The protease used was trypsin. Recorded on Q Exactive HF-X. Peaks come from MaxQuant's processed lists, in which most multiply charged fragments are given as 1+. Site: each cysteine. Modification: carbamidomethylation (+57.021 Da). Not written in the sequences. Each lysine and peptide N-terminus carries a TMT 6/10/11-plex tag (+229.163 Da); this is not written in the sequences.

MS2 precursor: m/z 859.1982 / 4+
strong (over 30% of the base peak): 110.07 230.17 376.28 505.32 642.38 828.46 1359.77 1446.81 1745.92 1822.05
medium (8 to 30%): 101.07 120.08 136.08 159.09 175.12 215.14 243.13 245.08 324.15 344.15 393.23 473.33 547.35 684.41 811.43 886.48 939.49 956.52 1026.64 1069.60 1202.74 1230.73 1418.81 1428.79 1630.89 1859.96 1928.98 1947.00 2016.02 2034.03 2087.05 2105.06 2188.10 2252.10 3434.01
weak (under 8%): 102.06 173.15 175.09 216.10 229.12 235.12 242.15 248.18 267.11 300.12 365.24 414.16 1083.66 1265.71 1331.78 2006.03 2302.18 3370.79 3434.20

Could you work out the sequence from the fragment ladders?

Converting the precursor at m/z 859.1982 (4+) to neutral mass gives 3432.764 Da.

y ions, from the C-terminus, starting at water plus a proton (19.018):
y1 376.28: +357.26 = K(+229.16)
y2 505.32: +129.04 = E
y3 642.38: +137.06 = H
y4 828.46: +186.08 = W
y5 956.52: +128.06 = Q
y6 1069.60: +113.08 = L/I
Last y -> MH+ (whole peptide): 2364.17 = residues left unassigned

b series, read from the N-terminus, beginning at a proton (1.007):
b1 393.23: +392.22 = Y with the terminal +229.16
b 1026.64: +633.41 = residues left unassigned
b 1083.66: +57.02 = G
b 1230.73: +147.07 = F
b 1359.77: +129.04 = E
b 1446.81: +87.04 = S
b 1630.89: +184.08 = a gap that may be P + S (this step gives no order)
b 1745.92: +115.03 = D
b 1859.96: +114.04 = N
b 1947.00: +87.04 = S
b 2034.03: +87.03 = S
b 2105.06: +71.03 = A
b 2252.10: +147.04 = M(+15.99)

Between the cleavages of b 2252.10 and y 1069.60, by the precursor mass: 113.08 = L/I

Together the steps give Y<gap 633.41>GFES<gap 184.08>DNSSAM[Oxidation]LLQWHEK, with each open stretch written as its mass. L is written for L/I.

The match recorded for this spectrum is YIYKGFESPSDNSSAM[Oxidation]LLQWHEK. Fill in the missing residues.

- IYK[TMT6plex]: calculated 633.405, observed 633.41
- PS: calculated 184.085, observed 184.08
Its calculated mass is 3432.763 Da, and the precursor gives 3432.764.

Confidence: very strong
Peak labels: 101.07 [imm Q]; 102.06 [imm E]; 110.07 [imm H]; 120.08 [imm F]; 136.08 [imm Y]; 159.09 [imm W]; 230.17 [intact tag]; 242.15 [LQ internal]; 267.11 [HE internal]; 300.12 [PSD internal]; 324.15 [WH internal]; 365.24 [a1]; 376.28 [y1]; 393.23 [b1]; 414.16 [PSDN internal]; 505.32 [y2]; 642.38 [y3]; 811.43 [y4-17]; 828.46 [y4]; 939.49 [y5-17]; 956.52 [y5]; 1026.64 [b4]; 1069.60 [y6]; 1083.66 [b5]; 1202.74 [a6]; 1230.73 [b6]; 1331.78 [a7]; 1359.77 [b7]; 1418.81 [a8]; 1428.79 [b8-18]; 1446.81 [b8]; 1630.89 [b10]; 1745.92 [b11]; 1859.96 [b12]; 1928.98 [b13-18]; 1947.00 [b13]; 2006.03 [a14]; 2016.02 [b14-18]; 2034.03 [b14]; 2087.05 [b15-18]; 2105.06 [b15]; 2188.10 [b16-64]; 2252.10 [b16]